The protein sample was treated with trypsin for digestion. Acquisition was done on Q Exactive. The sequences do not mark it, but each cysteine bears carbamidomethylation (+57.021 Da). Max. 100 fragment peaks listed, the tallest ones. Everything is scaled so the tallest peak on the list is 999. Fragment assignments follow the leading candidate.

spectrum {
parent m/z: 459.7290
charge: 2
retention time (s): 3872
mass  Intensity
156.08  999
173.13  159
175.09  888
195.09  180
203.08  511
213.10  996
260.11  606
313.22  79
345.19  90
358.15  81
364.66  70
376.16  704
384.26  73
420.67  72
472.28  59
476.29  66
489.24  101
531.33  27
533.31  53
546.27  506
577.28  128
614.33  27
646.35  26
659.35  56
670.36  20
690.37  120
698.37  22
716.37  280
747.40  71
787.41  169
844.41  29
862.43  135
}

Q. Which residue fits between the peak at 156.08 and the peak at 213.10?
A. The gap amounts to 57.02; the matching residue is glycine (G) at residue mass 57.02.

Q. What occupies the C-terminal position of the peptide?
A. Histidine [H].

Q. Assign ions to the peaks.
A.
  156.08 y(1)
  213.10 y(2)
  376.16 y(3)
  489.24 y(4)
  546.27 y(5)
  659.35 y(6)
  716.37 y(7)
  787.41 y(8)
  203.08 b(2)
  260.11 b(3)
  195.09 y(2)-H2O
  358.15 y(3)-H2O
  175.09 a(2)

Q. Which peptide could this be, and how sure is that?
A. MAGLGLYGH, probability 0.99

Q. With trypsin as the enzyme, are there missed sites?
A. None.